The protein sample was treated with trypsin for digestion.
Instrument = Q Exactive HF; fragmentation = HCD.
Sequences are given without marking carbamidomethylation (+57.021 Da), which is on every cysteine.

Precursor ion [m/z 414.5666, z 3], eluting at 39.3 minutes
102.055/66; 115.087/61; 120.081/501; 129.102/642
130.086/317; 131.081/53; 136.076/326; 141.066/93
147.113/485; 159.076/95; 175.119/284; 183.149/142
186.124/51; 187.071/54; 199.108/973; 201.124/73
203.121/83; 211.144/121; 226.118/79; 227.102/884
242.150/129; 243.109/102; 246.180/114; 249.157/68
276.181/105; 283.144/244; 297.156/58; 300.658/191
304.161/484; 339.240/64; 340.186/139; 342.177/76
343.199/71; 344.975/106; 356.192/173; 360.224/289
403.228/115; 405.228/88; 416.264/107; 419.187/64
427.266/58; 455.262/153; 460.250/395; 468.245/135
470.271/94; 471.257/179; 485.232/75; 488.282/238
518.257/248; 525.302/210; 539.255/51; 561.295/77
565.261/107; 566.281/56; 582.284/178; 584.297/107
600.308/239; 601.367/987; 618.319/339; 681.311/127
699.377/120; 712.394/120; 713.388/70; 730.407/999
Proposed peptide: ADKPLVGTGVER
Est. probability: 0.99
Modified residues: none; Chemical formula: C53H92N16O18; Explained intensity: 22%; Backbone bonds with an ion: 8 of 11; Stretches of unproven order: A1-D2, K3-L5
Assignments:
102.055	immonium E
159.076	a(2)+
175.119	y(1)+
187.071	b(2)+
297.156	b(3)-H2O+
300.658	y(6)-H2O++
304.161	y(2)+
339.240	KPL internal
403.228	y(3)+
455.262	y(9)-H2O++
460.250	y(4)+
525.302	b(5)+
561.295	y(5)+
600.308	y(6)-H2O+
618.319	y(6)+
699.377	y(7)-H2O+